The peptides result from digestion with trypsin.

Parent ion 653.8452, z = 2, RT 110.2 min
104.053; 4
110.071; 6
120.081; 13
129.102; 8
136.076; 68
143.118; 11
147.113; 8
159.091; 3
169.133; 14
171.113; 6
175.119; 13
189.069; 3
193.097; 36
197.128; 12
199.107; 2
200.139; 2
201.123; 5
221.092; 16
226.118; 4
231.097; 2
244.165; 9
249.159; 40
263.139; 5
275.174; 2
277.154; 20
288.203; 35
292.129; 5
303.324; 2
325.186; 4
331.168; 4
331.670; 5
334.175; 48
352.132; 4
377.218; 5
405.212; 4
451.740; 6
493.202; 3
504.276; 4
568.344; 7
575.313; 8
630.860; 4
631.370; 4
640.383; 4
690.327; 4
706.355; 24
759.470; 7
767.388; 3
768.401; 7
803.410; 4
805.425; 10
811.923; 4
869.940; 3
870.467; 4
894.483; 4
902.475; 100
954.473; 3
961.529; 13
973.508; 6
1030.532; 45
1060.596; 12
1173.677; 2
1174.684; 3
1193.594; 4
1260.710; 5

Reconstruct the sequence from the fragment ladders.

For precursor m/z 653.8452 and charge 2+: neutral mass 1305.676 Da.

y ions read from the C-terminal end; the starting point is water plus a proton (19.018):
y1 175.119: +156.101 = R
y2 288.203: +113.084 = L/I
y4 504.276: +216.073 = a gap that could be D + T, or E + S
y5 575.313: +71.037 = A
y6 706.355: +131.042 = M
y7 805.425: +99.070 = V
y8 902.475: +97.050 = P
y9 973.508: +71.033 = A
y10 1030.532: +57.024 = G
y11 1193.594: +163.062 = Y
MH+ - last y ion: 113.09 = L/I

b-ion ladder, read starting at the N-terminus, from a single proton (1.007):
b2 277.154: +276.147 = a gap that could be L/I + Y
b3 334.175: +57.021 = G
b4 405.212: +71.037 = A
b 803.410: +398.198 = a gap of unknown composition

That gives LYGAPVMA<216.073>LR; these steps do not settle the rest. L = Leu or Ile.

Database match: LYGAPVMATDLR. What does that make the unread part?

216.073: TD, 216.075 by calculation
The peptide's calculated mass is 1305.675 Da.

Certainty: 0.99
Fragment matches: y8 at 902.475 | Y immonium at 136.076 | b3 at 334.175 | y10 at 1030.532 | a2 at 249.159 | internal-YG-CO at 193.097 | y2 at 288.203 | y6 at 706.355 | b2 at 277.154 | internal-YG at 221.092 | internal-PV-CO at 169.133 | y1 at 175.119 | internal-PV at 197.128 | y7 at 805.425 | y5 at 575.313 | y8 2+ at 451.740 | y9 at 973.508 | internal-YGA at 292.129 | a4 at 377.218 | internal-GAPV at 325.186 | M immonium at 104.053 | y11 at 1193.594 | b4 at 405.212 | internal-GAP at 226.118 | b8 at 803.410 | y4 at 504.276